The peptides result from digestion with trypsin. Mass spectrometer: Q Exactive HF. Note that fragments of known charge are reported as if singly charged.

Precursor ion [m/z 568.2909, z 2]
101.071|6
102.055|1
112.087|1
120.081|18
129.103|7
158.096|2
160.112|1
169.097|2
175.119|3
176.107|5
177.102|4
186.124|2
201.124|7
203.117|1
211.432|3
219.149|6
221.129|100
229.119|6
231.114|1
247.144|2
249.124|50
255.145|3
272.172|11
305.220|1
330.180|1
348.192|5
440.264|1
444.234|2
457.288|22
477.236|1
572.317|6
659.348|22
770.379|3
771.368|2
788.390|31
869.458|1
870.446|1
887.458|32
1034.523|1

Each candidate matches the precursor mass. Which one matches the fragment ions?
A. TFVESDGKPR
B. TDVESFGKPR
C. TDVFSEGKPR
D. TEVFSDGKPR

A
Matches among the b and y ions: 13 for A, 4 for B, 4 for C and 8 for D.

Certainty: 99%
Assigned peaks:
175.119: y1+
272.172: y2+
457.288: y4+
572.317: y5+
659.348: y6+
330.180: y6++
788.390: y7+
887.458: y8+
444.234: y8++
1034.523: y9+
249.124: b2+
348.192: b3+
477.236: b4+
255.145: y2-NH3+
440.264: y4-NH3+
770.379: y7-H2O+
771.368: y7-NH3+
231.114: b2-H2O+
221.129: a2+
186.124: GK internal
201.124: VE-CO internal
219.149: FV-CO internal
229.119: VE internal
247.144: FV internal
102.055: imm(E)
112.087: imm(R-NH3)
120.081: imm(F)